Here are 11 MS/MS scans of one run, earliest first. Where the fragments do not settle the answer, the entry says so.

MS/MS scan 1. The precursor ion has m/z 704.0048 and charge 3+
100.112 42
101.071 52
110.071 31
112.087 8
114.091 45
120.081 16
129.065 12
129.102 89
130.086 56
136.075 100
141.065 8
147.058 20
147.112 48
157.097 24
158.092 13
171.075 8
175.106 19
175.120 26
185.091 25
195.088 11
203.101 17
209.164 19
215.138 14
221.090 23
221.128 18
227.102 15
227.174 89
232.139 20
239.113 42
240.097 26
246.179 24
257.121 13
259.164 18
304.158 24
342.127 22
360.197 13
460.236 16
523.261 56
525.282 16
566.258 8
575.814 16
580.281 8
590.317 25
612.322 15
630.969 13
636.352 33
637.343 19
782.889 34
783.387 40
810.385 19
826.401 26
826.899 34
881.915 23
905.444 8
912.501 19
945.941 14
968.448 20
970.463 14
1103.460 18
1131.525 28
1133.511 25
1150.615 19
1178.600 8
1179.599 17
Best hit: TTQQSPEDC[+71.0371]DFKKDGLVK [30%]
Peak labels: 101.071 (immonium Q), 120.081 (immonium F), 129.102 (y1-H2O), 130.086 (y1-NH3), 147.112 (y1), 175.106 (a2), 185.091 (b2-H2O), 203.101 (b2), 246.179 (y2), 612.322 (y10++), 782.889 (y13++), 783.387 (y13++ isotope), 826.401 (y14++), 826.899 (y14++ isotope), 881.915 (y15-NH3++), 945.941 (y16-NH3++)

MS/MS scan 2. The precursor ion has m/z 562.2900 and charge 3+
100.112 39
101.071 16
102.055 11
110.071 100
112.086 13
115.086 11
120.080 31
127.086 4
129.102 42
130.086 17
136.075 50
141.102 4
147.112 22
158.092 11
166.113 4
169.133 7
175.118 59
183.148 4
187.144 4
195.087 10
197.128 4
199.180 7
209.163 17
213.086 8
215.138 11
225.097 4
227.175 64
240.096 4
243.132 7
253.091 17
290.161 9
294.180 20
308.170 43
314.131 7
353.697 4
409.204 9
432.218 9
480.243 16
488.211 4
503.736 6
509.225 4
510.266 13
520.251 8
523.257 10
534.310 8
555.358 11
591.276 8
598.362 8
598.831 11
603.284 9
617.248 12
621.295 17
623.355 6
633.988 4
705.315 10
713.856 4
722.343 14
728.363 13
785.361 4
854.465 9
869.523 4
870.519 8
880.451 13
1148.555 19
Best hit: TRDDEPVCGRPLGIR picked at isotope +1 [90%]
Backbone bonds with an ion: 5 of 14
Taxon: Homo sapiens
Peak labels: 102.055 (immonium E), 112.086 (immonium R-NH3), 158.092 (y1-NH3), 175.118 (y1), 488.211 (b4), 534.310 (y10++), 555.358 (y5), 598.831 (y11++), 617.248 (b5), 713.856 (y13++), 854.465 (y8-NH3)

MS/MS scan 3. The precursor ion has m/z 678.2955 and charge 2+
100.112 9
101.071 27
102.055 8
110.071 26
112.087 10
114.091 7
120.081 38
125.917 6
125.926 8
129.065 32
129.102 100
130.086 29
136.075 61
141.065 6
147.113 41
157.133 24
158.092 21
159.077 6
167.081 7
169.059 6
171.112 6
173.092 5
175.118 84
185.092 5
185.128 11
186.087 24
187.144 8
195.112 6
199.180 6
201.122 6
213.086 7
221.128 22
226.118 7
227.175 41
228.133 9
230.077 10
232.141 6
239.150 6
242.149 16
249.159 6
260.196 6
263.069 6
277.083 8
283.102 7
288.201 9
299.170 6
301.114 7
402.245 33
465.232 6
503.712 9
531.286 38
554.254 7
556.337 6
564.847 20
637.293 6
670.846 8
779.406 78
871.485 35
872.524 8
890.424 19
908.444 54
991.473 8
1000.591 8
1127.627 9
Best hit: AGGDM[+15.9949]ETFENIR [99%]
Backbone bonds with an ion: 9 of 11
Taxon: Homo sapiens
Peptide ends: one end was not made by the enzyme
Peak labels: 101.071 (a2), 102.055 (immonium E), 112.087 (immonium R-NH3), 120.081 (immonium F), 129.065 (b2), 158.092 (a3), 175.118 (y1), 186.087 (b3), 228.133 (internal-NI), 230.077 (internal-GGD), 263.069 (internal-DM[+15.9949]), 277.083 (internal-M[+15.9949]E), 283.102 (b4-H2O), 288.201 (y2), 301.114 (b4), 402.245 (y3), 531.286 (y4), 779.406 (y6), 908.444 (y7)

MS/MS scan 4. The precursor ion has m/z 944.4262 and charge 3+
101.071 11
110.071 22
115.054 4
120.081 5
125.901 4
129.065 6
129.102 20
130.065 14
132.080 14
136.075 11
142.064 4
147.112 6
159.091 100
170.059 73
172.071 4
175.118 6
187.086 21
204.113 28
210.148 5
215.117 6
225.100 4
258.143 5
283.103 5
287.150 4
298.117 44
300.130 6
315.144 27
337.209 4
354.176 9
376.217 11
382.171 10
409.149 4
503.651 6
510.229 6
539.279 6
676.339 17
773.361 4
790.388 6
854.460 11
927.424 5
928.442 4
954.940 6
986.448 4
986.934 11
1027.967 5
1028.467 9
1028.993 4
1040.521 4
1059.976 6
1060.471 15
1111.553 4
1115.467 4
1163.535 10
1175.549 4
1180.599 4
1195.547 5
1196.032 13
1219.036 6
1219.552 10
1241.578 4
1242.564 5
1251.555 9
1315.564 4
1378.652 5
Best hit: WQQGNVFSC[+71.0371]SVM[+15.9949]HEALHNHYTQK [35%]
Peak labels: 101.071 (immonium Q), 110.071 (immonium H), 120.081 (immonium F), 129.102 (y1-H2O), 136.075 (immonium Y), 147.112 (y1), 159.091 (immonium W), 172.071 (internal-GN), 258.143 (y2-NH3), 287.150 (a2), 298.117 (b2-NH3), 300.130 (internal-QGN), 315.144 (b2), 376.217 (y3), 539.279 (y4), 676.339 (y5), 773.361 (y6-NH3), 790.388 (y6), 986.448 (y16++), 1040.521 (y8), 1059.976 (y17++), 1111.553 (y9)

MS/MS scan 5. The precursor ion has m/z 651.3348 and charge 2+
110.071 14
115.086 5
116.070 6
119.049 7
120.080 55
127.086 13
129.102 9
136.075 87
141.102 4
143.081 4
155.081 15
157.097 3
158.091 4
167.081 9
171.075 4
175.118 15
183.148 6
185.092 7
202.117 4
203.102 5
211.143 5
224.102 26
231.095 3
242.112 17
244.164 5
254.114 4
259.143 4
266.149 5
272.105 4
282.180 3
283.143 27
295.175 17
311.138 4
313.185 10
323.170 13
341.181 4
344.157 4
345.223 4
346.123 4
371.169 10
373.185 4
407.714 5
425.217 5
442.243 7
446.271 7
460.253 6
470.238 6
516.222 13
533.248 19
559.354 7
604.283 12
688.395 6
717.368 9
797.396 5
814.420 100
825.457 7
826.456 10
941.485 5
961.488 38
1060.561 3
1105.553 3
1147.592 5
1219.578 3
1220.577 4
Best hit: GPSVFPLAPC[+71.0371]SR [70%]
Peak labels: 120.080 (immonium F), 127.086 (a2), 155.081 (b2), 157.097 (internal-PS-CO), 158.091 (y1-NH3), 167.081 (internal-PS-H2O), 175.118 (y1), 183.148 (internal-PL-CO), 185.092 (internal-PS), 211.143 (internal-PL), 224.102 (b3-H2O), 242.112 (b3), 272.105 (internal-PC[+71.0371]), 282.180 (internal-PLA), 313.185 (a4), 323.170 (b4-H2O), 341.181 (b4), 407.714 (y7++), 470.238 (b5-H2O), 516.222 (y4-NH3), 533.248 (y4), 604.283 (y5), 717.368 (y6), 797.396 (y7-NH3), 814.420 (y7), 961.488 (y8), 1060.561 (y9), 1147.592 (y10)

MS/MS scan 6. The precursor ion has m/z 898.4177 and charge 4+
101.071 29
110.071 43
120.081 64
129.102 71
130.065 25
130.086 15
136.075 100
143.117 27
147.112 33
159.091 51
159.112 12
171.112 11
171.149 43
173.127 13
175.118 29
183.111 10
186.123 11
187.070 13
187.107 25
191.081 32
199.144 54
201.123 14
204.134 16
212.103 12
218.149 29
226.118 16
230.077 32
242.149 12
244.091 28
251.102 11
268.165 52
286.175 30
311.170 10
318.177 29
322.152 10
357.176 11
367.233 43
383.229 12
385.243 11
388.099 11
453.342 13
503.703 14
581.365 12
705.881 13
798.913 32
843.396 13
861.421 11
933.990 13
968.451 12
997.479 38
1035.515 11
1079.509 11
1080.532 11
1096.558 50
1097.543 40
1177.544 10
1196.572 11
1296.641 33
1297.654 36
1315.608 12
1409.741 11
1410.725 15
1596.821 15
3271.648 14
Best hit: DAGKMGKTPLSEVSQN[+0.9840]GGPSHLWGQYSGGPSM[+15.9949]SPK picked at isotope +1 [35%] or DDQKEMMQTAMQNTMLINGIAQVTFDSETAVK picked at isotope +2 [20%]
Peak labels, taking the likeliest candidate: 101.071 (immonium Q), 110.071 (immonium H), 129.102 (y1-H2O), 130.086 (y1-NH3), 136.075 (immonium Y), 147.112 (y1), 159.091 (immonium W), 187.070 (b2), 212.103 (internal-GGP), 230.077 (internal-N[+0.9840]GG), 244.091 (b3), 322.152 (internal-PSH), 1296.641 (b13-H2O), 1297.654 (b13-NH3)

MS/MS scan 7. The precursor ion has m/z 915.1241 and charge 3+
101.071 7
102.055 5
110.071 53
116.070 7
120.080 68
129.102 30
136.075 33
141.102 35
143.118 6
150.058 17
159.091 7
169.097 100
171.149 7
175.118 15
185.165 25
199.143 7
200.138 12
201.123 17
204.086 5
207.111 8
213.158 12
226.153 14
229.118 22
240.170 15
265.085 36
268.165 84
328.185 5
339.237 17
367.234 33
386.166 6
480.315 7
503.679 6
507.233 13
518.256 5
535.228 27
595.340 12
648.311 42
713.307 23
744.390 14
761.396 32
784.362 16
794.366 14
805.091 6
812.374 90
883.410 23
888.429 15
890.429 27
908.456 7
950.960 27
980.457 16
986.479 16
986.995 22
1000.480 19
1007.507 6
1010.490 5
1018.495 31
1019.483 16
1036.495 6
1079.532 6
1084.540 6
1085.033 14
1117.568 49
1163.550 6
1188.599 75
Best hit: AYYHLLEQVAPKGDEEGVPAVVIDM [99%]
Backbone bonds with an ion: 12 of 24
Taxon: Homo sapiens
Peptide ends: one end was not made by the enzyme
Peak labels: 101.071 (immonium Q), 102.055 (immonium E), 110.071 (immonium H), 136.075 (immonium Y), 150.058 (y1), 207.111 (a2), 265.085 (y2), 268.165 (internal-VAP), 328.185 (internal-VID), 367.234 (internal-VPAV), 480.315 (internal-PAVVI), 507.233 (a4), 535.228 (b4), 595.340 (internal-PAVVID), 648.311 (b5), 744.390 (y7), 761.396 (b6), 890.429 (b7), 950.960 (b17++), 1000.480 (b18++), 1018.495 (b8), 1084.540 (b20++), 1085.033 (b20++ isotope), 1117.568 (b9), 1188.599 (b10)

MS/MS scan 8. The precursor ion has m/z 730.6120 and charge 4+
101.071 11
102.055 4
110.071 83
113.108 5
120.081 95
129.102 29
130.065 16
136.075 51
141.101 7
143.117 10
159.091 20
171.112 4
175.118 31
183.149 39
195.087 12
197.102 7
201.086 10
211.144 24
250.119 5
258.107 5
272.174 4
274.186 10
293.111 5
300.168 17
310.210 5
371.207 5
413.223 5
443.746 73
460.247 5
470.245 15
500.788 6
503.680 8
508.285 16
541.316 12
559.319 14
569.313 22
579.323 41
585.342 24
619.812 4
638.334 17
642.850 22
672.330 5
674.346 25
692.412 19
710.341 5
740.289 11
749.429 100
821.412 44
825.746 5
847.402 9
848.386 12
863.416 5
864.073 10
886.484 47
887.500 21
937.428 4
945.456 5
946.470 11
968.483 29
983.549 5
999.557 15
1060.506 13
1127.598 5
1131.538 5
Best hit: GRQAGVCFGDSGSPLVCN[+0.9840]GLIHGIASFVR picked at isotope +1 [90%]
Backbone bonds with an ion: 12 of 28
Taxon: Homo sapiens
Peak labels: 101.071 (immonium Q), 110.071 (immonium H), 120.081 (immonium F), 143.117 (internal-GL-CO), 171.112 (internal-GL), 175.118 (y1), 183.149 (internal-PL-CO), 195.087 (internal-HG), 197.102 (b2-NH3), 211.144 (internal-PL), 274.186 (y2), 310.210 (internal-PLV), 413.223 (b4), 443.746 (y8++), 470.245 (b5), 508.285 (y4), 541.316 (a6), 569.313 (b6), 579.323 (y5), 585.342 (y11++), 642.850 (y12++), 692.412 (y6), 749.429 (y7), 886.484 (y8)

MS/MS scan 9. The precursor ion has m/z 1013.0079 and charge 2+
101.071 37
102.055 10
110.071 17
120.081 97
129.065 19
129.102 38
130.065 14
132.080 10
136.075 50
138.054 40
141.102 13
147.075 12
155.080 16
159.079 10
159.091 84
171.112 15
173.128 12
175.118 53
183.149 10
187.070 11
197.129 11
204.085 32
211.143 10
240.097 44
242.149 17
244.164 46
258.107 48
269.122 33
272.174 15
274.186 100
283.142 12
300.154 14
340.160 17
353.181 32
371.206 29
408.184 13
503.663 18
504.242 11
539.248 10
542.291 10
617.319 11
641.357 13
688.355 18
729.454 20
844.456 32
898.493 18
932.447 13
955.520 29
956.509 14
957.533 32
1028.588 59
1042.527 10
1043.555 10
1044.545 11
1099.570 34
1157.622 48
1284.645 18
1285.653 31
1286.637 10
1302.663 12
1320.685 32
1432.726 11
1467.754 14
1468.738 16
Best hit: EQLGEFYEALDCLRIPK picked at isotope +1 [99%]
Backbone bonds with an ion: 8 of 16
Taxon: Homo sapiens
Peak labels: 101.071 (immonium Q), 102.055 (a1), 120.081 (immonium F), 129.102 (y1-H2O), 136.075 (immonium Y), 240.097 (b2-H2O), 244.164 (y2), 258.107 (b2), 300.154 (internal-LGE), 353.181 (b3-H2O), 539.248 (b5-H2O), 844.456 (y7), 957.533 (y8), 1028.588 (y9), 1157.622 (y10), 1302.663 (y11-H2O), 1320.685 (y11), 1467.754 (y12)

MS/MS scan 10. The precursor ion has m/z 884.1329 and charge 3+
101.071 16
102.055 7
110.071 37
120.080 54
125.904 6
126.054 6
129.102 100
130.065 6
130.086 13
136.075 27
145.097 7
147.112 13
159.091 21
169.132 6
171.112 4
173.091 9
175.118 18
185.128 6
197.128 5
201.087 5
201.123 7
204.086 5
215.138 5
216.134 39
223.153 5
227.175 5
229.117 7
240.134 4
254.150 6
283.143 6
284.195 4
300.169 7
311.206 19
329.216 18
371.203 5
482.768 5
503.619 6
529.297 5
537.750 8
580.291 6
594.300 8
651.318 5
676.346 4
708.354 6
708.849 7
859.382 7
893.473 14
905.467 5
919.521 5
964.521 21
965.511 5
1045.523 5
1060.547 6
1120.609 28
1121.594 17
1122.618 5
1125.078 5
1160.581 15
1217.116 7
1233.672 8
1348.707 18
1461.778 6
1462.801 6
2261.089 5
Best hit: SKIAEYMNHLIDIGVAGFRLDASK picked at isotope +2 [50%] or SKIAEYMNHLIDIGVAGFRIDASK picked at isotope +2 [50%]
Peak labels, taking the likeliest candidate: 102.055 (immonium E), 110.071 (immonium H), 120.080 (immonium F), 129.102 (y1-H2O), 130.086 (y1-NH3), 136.075 (immonium Y), 147.112 (y1), 171.112 (internal-IG), 173.091 (internal-AE-CO), 185.128 (internal-IA), 201.087 (internal-AE), 201.123 (internal-ID-CO), 216.134 (b2), 227.175 (internal-LI), 229.117 (internal-ID), 311.206 (b3-H2O), 329.216 (b3), 482.768 (y9++), 529.297 (b5), 537.750 (b9++), 594.300 (b10++), 708.354 (b12++), 893.473 (y8), 964.521 (y9), 1060.547 (y19++), 1120.609 (y11), 1125.078 (y20++), 1160.581 (y21++), 1217.116 (y22++), 1233.672 (y12), 1348.707 (y13), 1461.778 (y14)

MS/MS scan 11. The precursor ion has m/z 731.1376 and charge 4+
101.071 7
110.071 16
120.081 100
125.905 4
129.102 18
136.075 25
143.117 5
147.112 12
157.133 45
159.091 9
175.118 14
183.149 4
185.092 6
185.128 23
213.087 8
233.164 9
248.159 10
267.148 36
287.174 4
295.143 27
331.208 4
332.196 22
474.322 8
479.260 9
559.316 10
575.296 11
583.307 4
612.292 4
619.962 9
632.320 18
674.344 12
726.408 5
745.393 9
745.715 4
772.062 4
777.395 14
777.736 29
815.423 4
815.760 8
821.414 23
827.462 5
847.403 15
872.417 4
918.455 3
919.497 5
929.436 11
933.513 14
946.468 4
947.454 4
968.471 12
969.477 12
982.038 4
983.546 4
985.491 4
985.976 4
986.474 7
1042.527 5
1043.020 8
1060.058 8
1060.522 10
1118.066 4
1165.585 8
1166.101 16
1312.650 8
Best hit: AIFFLPDEGKLQHLENELTHDIITK [90%]
Backbone bonds with an ion: 10 of 24
Taxon: Homo sapiens
Peptide ends: one end was not made by the enzyme
Peak labels: 101.071 (immonium Q), 110.071 (immonium H), 120.081 (immonium F), 129.102 (y1-H2O), 147.112 (y1), 157.133 (a2), 185.128 (b2), 248.159 (y2), 332.196 (b3), 474.322 (y4), 479.260 (b4), 583.307 (y10-H2O++), 726.408 (y6), 777.395 (y20+++), 777.736 (y20+++ isotope), 827.462 (y7), 918.455 (b16-NH3++), 1165.585 (y20++), 1312.650 (y11)

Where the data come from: The study's record names Mycobacterium tuberculosis and Homo sapiens. Conditions of this sample: extract: FASP tryptic digest. Peptides were produced with trypsin as the protease. Instrument: Q Exactive (fragmentation by HCD).